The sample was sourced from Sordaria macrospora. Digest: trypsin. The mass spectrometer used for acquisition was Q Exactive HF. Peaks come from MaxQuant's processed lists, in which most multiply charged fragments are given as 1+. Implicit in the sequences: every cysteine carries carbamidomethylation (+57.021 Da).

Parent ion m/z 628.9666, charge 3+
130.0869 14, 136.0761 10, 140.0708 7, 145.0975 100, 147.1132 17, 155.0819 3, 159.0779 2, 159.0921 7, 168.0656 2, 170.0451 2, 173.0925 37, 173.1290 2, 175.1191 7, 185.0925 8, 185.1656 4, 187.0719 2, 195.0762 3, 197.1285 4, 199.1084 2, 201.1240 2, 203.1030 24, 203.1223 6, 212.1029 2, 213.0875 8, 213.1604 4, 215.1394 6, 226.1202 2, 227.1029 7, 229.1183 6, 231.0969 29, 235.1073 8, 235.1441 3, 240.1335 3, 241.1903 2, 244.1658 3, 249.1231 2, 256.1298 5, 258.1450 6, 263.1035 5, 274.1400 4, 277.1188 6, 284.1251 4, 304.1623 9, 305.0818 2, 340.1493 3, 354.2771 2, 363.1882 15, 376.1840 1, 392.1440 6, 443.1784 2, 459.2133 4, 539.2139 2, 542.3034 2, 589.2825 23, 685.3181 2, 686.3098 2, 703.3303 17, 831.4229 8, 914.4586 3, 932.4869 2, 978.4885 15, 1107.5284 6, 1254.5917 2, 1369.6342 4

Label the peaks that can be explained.
147.1132 = y1 +K; 363.1882 = y3 +SE; 589.2825 = y5 +PE; 703.3303 = y6 +N; 831.4229 = y7 +K; 978.4885 = y8 +F; 1107.5284 = y9 +E; 1254.5917 = y10 +F; 1369.6342 = y11 +D; 685.3181 = y11^2; 173.0925 = b2 +TA; 274.1400 = b3 +T; 130.0869 = y1-17; 258.1450 = y2-18; 155.0819 = b2-18; 256.1298 = b3-18; 145.0975 = a2; 199.1084 = internal PE-28; 201.1240 = internal ID-28; 203.1030 = internal TE-28; 212.1029 = internal NP; 213.0875 = internal TE-18; 227.1029 = internal PE; 229.1183 = internal ID; 231.0969 = internal TE; 235.1073 = internal DF-28; 249.1231 = internal FE-28; 263.1035 = internal DF; 277.1188 = internal FE; 392.1440 = internal DFE; 443.1784 = internal PESE; 539.2139 = internal DFEF

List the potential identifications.
TATEIDFEFKNPESEK
Estimated probability: 99%

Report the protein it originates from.
Biotin carboxylase (SMACR_09567, A0A8S8ZG96), residues 420 to 435.

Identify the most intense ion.
At m/z 145.0975 the ion is a2, which denotes the first 2 residues (TA), charge 1+, minus CO.

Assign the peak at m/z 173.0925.
The m/z 173.0925 peak is b2, meaning the first 2 residues (TA), charge 1+.

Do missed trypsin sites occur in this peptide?
The sequence shows 1: after K10.